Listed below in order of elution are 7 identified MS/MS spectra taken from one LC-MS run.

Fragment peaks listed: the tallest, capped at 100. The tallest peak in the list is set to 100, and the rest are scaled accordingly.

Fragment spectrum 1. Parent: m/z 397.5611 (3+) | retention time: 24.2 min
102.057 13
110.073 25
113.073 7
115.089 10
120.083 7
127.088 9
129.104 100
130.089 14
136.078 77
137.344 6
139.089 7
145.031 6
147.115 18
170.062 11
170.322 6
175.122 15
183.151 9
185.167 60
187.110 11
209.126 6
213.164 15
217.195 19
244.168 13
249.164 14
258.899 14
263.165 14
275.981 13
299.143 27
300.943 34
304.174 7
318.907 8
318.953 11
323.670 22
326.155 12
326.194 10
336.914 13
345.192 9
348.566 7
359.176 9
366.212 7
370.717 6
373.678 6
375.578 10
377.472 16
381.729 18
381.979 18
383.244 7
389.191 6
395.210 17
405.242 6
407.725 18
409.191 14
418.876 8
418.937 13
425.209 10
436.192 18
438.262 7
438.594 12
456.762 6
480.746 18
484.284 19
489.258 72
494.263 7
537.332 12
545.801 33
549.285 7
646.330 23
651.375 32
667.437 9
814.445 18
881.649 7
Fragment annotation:
mz,ion
147.115,y(1) +K
244.168,y(2) +P
537.332,y(4) +HR
651.375,y(5) +N
326.194,y(5)^2+
814.445,y(6) +Y
407.725,y(6)^2+
489.258,y(7)^2+ +Y
545.801,y(8)^2+ +I
213.164,b(2) +VI
129.104,y(1)-H2O
130.089,y(1)-NH3
383.244,y(3)-NH3
480.746,y(7)-NH3^2+
185.167,a(2)
110.073,immonium H
136.078,immonium Y
Possible sequences:
- VIYYNHRPK picked at isotope +1 99%

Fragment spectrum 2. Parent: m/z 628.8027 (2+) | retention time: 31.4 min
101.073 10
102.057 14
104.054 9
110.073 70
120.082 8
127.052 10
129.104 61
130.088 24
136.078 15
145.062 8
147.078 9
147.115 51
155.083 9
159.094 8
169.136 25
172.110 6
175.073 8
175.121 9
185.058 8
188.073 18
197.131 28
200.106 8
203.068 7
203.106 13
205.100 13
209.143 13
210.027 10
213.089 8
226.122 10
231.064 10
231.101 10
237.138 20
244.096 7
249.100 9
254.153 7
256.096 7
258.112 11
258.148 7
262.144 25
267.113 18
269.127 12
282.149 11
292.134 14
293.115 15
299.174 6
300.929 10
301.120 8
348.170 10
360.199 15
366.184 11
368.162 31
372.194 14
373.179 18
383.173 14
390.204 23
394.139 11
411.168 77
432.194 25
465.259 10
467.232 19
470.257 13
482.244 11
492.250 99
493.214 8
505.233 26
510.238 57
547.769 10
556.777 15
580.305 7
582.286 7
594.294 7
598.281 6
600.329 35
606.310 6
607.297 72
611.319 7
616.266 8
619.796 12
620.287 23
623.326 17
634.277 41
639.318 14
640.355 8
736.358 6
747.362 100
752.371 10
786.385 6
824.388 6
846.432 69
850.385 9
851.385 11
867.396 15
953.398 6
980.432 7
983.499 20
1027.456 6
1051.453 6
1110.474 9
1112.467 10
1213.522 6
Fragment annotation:
mz,ion
147.115,y(1) +K
262.144,y(2) +D
390.204,y(3) +Q
505.233,y(4) +D
634.277,y(5) +E
747.362,y(6) +I
846.432,y(7) +V
983.499,y(8) +H
492.250,y(8)^2+
556.777,y(9)^2+ +E
145.062,b(1) +(+43.01)-T
411.168,b(3) +EH
510.238,b(4) +V
623.326,b(5) +I
752.371,b(6) +E
867.396,b(7) +D
129.104,y(1)-H2O
130.088,y(1)-NH3
372.194,y(3)-H2O
373.179,y(3)-NH3
616.266,y(5)-H2O
547.769,y(9)-H2O^2+
256.096,b(2)-H2O
383.173,a(3)
482.244,a(4)
619.796,parent-H2O^2+
620.287,parent-NH3^2+
209.143,internal-HV-CO
237.138,internal-HV
244.096,internal-DQ
249.100,internal-EH-H2O
267.113,internal-EH
348.170,internal-EHV-H2O
366.184,internal-EHV
101.073,immonium Q
102.057,immonium E
110.073,immonium H
Possible sequences:
- (+43.01)-TEHVIEDQDK 90%

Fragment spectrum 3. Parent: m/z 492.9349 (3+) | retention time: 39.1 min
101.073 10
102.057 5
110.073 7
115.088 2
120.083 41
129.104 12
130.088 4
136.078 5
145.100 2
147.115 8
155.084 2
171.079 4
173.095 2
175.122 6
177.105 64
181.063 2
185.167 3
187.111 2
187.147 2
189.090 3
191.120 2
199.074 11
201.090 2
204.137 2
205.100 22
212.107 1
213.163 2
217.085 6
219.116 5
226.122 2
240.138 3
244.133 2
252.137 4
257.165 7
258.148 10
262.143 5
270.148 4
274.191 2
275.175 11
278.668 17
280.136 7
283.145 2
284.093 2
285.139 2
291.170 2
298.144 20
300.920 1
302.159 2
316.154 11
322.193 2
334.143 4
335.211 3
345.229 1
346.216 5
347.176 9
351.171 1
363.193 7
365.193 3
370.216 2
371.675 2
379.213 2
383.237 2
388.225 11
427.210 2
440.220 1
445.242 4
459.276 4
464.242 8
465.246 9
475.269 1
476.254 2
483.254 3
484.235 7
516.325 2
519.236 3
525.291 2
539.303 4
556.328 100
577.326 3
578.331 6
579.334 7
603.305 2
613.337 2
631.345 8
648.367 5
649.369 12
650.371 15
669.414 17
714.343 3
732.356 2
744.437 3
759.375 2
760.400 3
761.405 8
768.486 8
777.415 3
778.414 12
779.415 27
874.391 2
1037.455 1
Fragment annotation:
mz,ion
147.115,y(1) +K
204.137,y(2) +G
291.170,y(3) +S
388.225,y(4) +P
516.325,y(5) +K
631.345,y(6) +D
744.437,y(7) +I
525.291,y(10)^2+ +GFT
445.242,y(12)^3+ +HF
427.210,b(4)
484.235,b(5) +G
316.154,b(6)^2+ +F
732.356,b(7) +T
129.104,y(1)-H2O
130.088,y(1)-NH3
187.111,y(2)-NH3
370.216,y(4)-H2O
613.337,y(6)-H2O
205.100,b(4)-H2O^2+
714.343,b(7)-H2O
115.088,a(2)
110.073,immonium H
120.083,immonium F
Possible sequences:
- AAHFGFTIDKPSGK picked at isotope +1 99%

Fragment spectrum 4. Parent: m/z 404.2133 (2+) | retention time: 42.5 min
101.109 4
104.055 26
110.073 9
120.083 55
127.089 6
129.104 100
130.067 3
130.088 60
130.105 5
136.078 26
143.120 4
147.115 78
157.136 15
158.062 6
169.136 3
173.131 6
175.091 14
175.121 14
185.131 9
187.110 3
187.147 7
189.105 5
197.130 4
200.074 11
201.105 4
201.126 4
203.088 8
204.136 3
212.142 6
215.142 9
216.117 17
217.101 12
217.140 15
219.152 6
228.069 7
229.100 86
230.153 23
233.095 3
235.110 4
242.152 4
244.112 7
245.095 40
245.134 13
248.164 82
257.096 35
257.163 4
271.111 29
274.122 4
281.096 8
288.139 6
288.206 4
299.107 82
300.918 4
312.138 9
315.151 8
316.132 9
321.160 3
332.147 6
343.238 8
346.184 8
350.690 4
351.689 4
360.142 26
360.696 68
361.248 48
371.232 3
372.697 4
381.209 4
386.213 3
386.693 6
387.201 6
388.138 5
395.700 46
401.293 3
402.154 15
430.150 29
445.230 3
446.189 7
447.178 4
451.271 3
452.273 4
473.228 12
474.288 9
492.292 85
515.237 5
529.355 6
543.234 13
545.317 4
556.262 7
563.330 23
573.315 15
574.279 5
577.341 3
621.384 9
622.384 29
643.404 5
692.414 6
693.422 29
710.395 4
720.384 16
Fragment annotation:
mz,ion
147.115,y(1) +K
248.164,y(2) +T
361.248,y(3) +L
492.292,y(4) +M
563.330,y(5) +A
710.395,y(6) +F
245.095,b(2) +N(-17.03)F
316.132,b(3) +A
447.178,b(4) +M
129.104,y(1)-H2O
130.088,y(1)-NH3
230.153,y(2)-H2O
343.238,y(3)-H2O
474.288,y(4)-H2O
545.317,y(5)-H2O
228.069,b(2)-NH3
299.107,b(3)-NH3
430.150,b(4)-NH3
543.234,b(5)-NH3
217.101,a(2)
288.139,a(3)
395.700,parent-NH3^2+
175.091,internal-AM-CO
187.147,internal-LT-CO
197.130,internal-LT-H2O
203.088,internal-AM
215.142,internal-LT
217.140,internal-ML-CO
245.134,internal-ML
346.184,internal-MLT
101.109,immonium K
104.055,immonium M
120.083,immonium F
Possible sequences:
- N(-17.03)FAMLTK 90%

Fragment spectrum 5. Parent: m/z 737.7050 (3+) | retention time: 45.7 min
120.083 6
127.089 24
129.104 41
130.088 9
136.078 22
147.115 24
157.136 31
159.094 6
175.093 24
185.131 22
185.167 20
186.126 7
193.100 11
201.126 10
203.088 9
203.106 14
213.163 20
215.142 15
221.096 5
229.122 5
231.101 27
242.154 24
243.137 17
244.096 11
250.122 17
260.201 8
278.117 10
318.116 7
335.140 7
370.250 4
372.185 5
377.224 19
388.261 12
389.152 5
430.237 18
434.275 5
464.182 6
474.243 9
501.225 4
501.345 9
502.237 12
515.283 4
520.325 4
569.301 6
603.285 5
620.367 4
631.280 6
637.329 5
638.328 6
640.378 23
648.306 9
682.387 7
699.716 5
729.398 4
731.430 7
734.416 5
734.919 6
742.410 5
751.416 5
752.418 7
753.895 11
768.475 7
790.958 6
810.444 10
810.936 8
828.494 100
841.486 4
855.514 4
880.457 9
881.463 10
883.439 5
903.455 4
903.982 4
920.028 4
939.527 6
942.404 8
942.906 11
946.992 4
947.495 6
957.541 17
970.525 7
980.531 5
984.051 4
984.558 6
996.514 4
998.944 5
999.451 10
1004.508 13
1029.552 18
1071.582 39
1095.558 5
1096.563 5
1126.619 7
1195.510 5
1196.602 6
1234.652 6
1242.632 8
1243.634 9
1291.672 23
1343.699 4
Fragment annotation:
mz,ion
147.115,y(1) +K
1029.552,y(9)
515.283,y(9)^2+
1343.699,y(12) +EGK
753.895,y(13)^2+ +Y
810.444,y(14)^2+ +L
946.992,y(16)^2+ +SW
1004.508,y(17)^2+ +D
203.088,b(2) +AM
318.116,b(3) +D
129.104,y(1)-H2O
130.088,y(1)-NH3
175.093,a(2)
136.078,immonium Y
159.094,immonium W
947.495,y(16)^2+ M+1
Possible sequences:
- AMDSWLYEGKPATHLAYEK picked at isotope +1 90%

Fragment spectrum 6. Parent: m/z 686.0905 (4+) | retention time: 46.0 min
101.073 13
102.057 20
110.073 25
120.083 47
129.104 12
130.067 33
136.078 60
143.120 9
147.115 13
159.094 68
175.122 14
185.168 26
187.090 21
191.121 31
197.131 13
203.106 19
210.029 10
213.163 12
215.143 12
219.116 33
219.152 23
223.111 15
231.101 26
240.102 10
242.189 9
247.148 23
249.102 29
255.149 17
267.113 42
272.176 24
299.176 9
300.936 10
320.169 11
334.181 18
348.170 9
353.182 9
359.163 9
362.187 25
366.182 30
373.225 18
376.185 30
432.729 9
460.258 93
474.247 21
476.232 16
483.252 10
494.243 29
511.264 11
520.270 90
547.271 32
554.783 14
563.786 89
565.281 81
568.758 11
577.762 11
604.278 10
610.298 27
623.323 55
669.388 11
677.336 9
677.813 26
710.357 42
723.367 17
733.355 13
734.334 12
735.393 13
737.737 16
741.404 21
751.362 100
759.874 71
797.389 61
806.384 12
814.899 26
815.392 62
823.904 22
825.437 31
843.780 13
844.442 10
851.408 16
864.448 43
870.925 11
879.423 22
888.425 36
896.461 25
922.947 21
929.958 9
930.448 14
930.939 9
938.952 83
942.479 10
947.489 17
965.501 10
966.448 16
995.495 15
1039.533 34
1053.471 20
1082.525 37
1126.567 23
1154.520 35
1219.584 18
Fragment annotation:
mz,ion
175.122,y(1) +R
272.176,y(2) +P
373.225,y(3) +T
460.258,y(4) +S
623.323,y(5) +Y
710.357,y(6) +S
797.389,y(7) +S
896.461,y(8) +V
1082.525,y(10) +GE
1219.584,y(11) +H
610.298,y(11)^2+
759.874,y(14)^2+ +GLE
823.904,y(15)^2+ +Q
888.425,y(16)^2+ +E
938.952,y(17)^2+ +T
995.495,y(18)^2+ +L
267.113,b(2) +EH
366.182,b(3) +V
494.243,b(4) +Q
565.281,b(5) +A
751.362,b(6) +W
376.185,b(6)^2+
864.448,b(7) +L
432.729,b(7)^2+
965.501,b(8) +T
483.252,b(8)^2+
922.947,b(16)^2+
255.149,y(2)-NH3
814.899,y(15)-H2O^2+
815.392,y(15)-NH3^2+
249.102,b(2)-H2O
348.170,b(3)-H2O
476.232,b(4)-H2O
547.271,b(5)-H2O
733.355,b(6)-H2O
734.334,b(6)-NH3
947.489,b(8)-H2O
474.247,b(8)-H2O^2+
102.057,a(1)
723.367,a(6)
197.131,internal-LT-H2O
203.106,internal-TE-CO
215.143,internal-LT
231.101,internal-TE
299.176,internal-VQA
359.163,internal-TEQ
101.073,immonium Q
110.073,immonium H
136.078,immonium Y
159.094,immonium W
Possible sequences:
- EHVQAWLTEQGLEHGEVSSYSTPR picked at isotope +1 99%

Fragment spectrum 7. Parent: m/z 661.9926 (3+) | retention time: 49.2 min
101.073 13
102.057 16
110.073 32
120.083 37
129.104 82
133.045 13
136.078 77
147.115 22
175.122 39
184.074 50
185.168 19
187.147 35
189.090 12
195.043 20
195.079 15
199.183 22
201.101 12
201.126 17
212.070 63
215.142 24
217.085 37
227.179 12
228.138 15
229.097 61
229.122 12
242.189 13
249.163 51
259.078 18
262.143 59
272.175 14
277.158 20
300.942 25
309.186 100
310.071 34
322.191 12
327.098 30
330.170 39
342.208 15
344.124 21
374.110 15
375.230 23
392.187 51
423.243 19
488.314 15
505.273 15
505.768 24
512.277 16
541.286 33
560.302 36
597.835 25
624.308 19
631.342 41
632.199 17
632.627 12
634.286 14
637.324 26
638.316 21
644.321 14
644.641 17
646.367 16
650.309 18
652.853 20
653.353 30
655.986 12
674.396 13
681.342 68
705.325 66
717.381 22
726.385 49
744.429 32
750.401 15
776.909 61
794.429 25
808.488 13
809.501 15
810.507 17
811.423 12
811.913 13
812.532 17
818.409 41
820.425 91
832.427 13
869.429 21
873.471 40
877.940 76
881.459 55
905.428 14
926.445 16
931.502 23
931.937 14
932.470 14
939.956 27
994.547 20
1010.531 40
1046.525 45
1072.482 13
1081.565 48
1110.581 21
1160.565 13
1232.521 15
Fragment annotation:
mz,ion
175.122,y(1) +R
322.191,y(2) +F
423.243,y(3) +T
560.302,y(4) +H
631.342,y(5) +A
744.429,y(6) +L
873.471,y(7) +E
1010.531,y(8) +H
505.768,y(8)^2+
1081.565,y(9) +A
541.286,y(9)^2+
597.835,y(10)^2+ +I
726.385,y(12)^2+ +EQ
776.909,y(13)^2+ +T
820.425,y(14)^2+ +S
877.940,y(15)^2+ +D
229.097,b(2) +NN
344.124,b(3) +D
652.853,y(11)-H2O^2+
653.353,y(11)-NH3^2+
717.381,y(12)-H2O^2+
811.423,y(14)-H2O^2+
811.913,y(14)-NH3^2+
869.429,y(15)-NH3^2+
926.445,y(16)-NH3^2+
212.070,b(2)-NH3
327.098,b(3)-NH3
201.101,a(2)
655.986,parent-NH3^3+
101.073,immonium Q
102.057,immonium E
110.073,immonium H
120.083,immonium F
Possible sequences:
- NNDSTEQIAHELAHTFR picked at isotope +1 99%

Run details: Sample conditions: material: bacterial cells; medium: meat simulation medium; time: exponential growth phase. The proteins had been digested by trypsin. Run on Q Exactive HF-X, fragmented with HCD.